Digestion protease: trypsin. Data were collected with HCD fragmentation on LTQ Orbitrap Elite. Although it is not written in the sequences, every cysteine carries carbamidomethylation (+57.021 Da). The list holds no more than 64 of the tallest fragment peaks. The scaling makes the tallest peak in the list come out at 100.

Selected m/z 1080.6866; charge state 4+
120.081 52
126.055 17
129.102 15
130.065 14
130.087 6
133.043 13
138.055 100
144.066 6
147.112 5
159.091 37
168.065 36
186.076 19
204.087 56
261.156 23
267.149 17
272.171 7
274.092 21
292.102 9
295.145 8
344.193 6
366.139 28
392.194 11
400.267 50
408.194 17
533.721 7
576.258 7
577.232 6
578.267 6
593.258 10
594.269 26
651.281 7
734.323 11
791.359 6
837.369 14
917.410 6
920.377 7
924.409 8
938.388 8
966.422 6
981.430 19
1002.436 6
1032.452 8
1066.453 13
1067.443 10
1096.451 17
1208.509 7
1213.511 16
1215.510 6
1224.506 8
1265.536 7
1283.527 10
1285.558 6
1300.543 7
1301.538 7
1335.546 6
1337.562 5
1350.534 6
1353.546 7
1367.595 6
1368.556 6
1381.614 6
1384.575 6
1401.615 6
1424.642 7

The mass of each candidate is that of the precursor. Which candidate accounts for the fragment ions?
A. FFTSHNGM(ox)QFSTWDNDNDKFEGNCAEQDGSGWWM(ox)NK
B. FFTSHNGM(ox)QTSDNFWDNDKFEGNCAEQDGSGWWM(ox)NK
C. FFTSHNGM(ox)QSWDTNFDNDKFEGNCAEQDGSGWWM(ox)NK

A

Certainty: very high
Peaks accounted for: 147.112 -> y1, 261.156 -> y2, 408.194 -> y3, 594.269 -> y4, 837.369 -> y6, 924.409 -> y7, 981.430 -> y8, 1096.451 -> y9, 1224.506 -> y10, 1353.546 -> y11, 295.145 -> b2, 734.323 -> b6, 791.359 -> b7, 938.388 -> b8, 1066.453 -> b9, 533.721 -> b9^2, 1213.511 -> b10, 1300.543 -> b11, 1401.615 -> b12, 1368.556 -> b23^2, 129.102 -> y1-H2O, 130.087 -> y1-NH3, 344.193 -> y3-CH4SO, 576.258 -> y4-H2O, 1032.452 -> y9-CH4SO, 1335.546 -> y11-H2O, 920.377 -> b8-H2O, 1283.527 -> b11-NH3, 1384.575 -> b12-NH3, 267.149 -> a2, 120.081 -> immonium F, 133.043 -> immonium C(cam), 159.091 -> immonium W, 1301.538 -> b11 iso1